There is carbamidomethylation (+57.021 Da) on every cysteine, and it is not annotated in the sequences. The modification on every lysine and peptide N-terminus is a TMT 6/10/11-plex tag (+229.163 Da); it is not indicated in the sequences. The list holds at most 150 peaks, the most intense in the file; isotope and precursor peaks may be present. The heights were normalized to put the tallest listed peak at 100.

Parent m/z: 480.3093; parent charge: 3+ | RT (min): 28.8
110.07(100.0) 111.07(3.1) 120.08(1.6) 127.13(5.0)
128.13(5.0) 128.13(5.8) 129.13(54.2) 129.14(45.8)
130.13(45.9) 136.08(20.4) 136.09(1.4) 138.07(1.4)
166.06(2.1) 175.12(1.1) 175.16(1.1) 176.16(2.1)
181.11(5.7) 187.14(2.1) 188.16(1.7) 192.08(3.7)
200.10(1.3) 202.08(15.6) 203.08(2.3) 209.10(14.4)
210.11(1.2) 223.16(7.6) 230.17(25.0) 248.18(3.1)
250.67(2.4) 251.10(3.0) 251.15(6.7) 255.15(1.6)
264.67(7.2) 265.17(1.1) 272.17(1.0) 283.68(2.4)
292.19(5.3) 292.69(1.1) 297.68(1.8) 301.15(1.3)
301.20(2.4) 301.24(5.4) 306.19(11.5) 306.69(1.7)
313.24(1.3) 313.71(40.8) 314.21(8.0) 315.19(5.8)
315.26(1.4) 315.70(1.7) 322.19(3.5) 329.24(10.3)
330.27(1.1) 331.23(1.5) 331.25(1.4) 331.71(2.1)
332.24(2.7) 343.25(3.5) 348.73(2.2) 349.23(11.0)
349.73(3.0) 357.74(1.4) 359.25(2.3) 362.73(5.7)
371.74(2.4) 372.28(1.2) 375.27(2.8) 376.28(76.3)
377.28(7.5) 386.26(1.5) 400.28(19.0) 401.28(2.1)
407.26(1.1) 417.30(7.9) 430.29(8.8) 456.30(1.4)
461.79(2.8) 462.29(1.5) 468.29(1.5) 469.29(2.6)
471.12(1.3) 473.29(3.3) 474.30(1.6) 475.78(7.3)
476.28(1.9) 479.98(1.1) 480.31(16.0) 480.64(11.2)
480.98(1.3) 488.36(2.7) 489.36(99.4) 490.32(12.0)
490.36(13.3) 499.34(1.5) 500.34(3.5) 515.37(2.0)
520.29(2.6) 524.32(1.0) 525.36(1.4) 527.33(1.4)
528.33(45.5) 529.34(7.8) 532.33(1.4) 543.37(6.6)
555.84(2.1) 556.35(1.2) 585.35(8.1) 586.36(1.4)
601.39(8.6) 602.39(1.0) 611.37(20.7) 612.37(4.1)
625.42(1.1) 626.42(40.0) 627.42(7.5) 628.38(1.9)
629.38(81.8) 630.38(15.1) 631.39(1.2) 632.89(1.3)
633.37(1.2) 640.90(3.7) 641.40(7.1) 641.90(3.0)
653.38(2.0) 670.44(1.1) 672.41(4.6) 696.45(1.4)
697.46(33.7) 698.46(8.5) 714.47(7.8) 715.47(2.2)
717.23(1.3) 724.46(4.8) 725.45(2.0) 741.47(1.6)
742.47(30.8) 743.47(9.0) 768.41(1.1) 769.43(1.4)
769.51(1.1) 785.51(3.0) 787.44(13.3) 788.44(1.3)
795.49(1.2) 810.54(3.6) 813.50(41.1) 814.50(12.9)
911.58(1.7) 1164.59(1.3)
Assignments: y1 +K (376.28); y2 +L (489.36); y3 +H (626.42); y3 2+ (313.71); y4 +A (697.46); y4 2+ (349.23); y5 +I (810.54); y6 +T (911.58); y6 2+ (456.30); y8 2+ +AQ (555.84); b1 +V (329.24); b2 +A (400.28); b3 +Q (528.33); b4 +T (629.38); b5 +I (742.47); b6 +A (813.50); b7 2+ +H (475.78); b8 2+ +L (532.33); y1-NH3 (359.25); b4-H2O (611.37); b5-H2O (724.46); b6-H2O (795.49); a1 (301.24); a2 (372.28); a3 (500.34); a4 (601.39); a5 (714.47); a6 (785.51); prec-H2O 3+ (474.30); prec 3+ (480.31); int AH-CO (181.11); int AQ (200.10); int AH (209.10); int HL-CO (223.16); int HL (251.15); int AQT (301.15); int IAH (322.19); imm(H) (110.07); cleaved tag (230.17); reporter (127.13); reporter (128.13); reporter (128.13); reporter (129.13); reporter (129.14); reporter (130.13); imm(H) isotope (111.07); int AH isotope (210.11); y3 2+ isotope (314.21); y4 2+ isotope (349.73); y1 isotope (377.28); b2 isotope (401.28); b7 2+ isotope (476.28); prec 3+ isotope (480.64); prec 3+ 2nd isotope (480.98); y2 isotope (490.36); b3 isotope (529.34); y8 2+ isotope (556.35); a4 isotope (602.39); b4-H2O isotope (612.37); y3 isotope (627.42); b4 isotope (630.38); b4 2nd isotope (631.39); y4 isotope (698.46); a5 isotope (715.47); b5 isotope (743.47); b6 isotope (814.50)
Proposed sequence: VAQTIAHLK (confidence 99%)
Formula: C60[13C]8H117N15[15N]2O16; Precursor error: -0.9 ppm; Matched intensity: 80%; Cleavages seen: 8 of 8; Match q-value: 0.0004; Cleavage: one end was not made by the enzyme; Order not shown by the fragments: none

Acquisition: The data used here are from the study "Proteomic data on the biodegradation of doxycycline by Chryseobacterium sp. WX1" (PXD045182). In terms of species, the sample is from Chryseobacterium sp. P567. Experimental condition: strain: WX1; material: cells; time: 24 h; medium: doxycycline degradation medium. Digested with trypsin. Fragmentation: HCD; instrument: Orbitrap Exploris 480.